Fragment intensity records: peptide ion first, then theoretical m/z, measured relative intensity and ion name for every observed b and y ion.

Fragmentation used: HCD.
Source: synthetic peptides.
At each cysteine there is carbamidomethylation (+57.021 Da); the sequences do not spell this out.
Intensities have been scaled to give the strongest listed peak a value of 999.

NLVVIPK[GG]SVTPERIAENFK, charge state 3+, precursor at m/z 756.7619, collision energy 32
147.113 50 y1
228.134 330 b2
294.181 40 y2
327.203 340 b3
408.224 40 y3
426.271 150 b4
537.267 20 y4
539.355 20 b5
552.296 20 y9(2+)
608.304 20 y5
695.870 20 y12(2+)
721.388 10 y6
816.939 60 y13(2+)
865.465 999 y14(2+)
877.489 20 y7
922.007 160 y15(2+)
971.541 70 y16(2+)
1021.076 50 y17(2+)
1103.584 90 y9
1204.632 60 y10
1303.700 40 y11
1390.733 80 y12
1632.870 10 y13
1729.923 30 y14

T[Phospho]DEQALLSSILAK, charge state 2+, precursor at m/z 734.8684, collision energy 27
147.113 110 y1
218.150 170 y2
297.048 20 b2
331.234 170 y3
426.091 40 b3
444.318 60 y4
522.327 180 y10(2+)
531.350 190 y5
586.848 30 y11(2+)
618.382 689 y6
625.187 80 b5
731.466 789 y7
738.271 20 b6
844.550 669 y8
915.587 649 y9
1043.646 999 y10
1172.688 50 y11
1287.715 90 y12

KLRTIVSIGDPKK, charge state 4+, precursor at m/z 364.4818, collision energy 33
147.113 100 y1
186.634 999 y3(2+)
275.208 170 y2
306.713 30 b5(2+)
356.247 50 b6(2+)
372.261 220 y3
399.763 90 b7(2+)
542.330 10 b10(2+)
544.309 60 y5
612.419 40 b5
711.488 50 b6
744.425 20 y7
798.520 50 b7

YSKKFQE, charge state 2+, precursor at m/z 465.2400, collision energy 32
148.060 270 y1
251.103 210 b2
340.192 100 y5(2+)
383.708 410 y6(2+)
423.187 90 y3
507.293 70 b4
551.282 340 y4
654.361 90 b5
679.377 480 y5
766.409 999 y6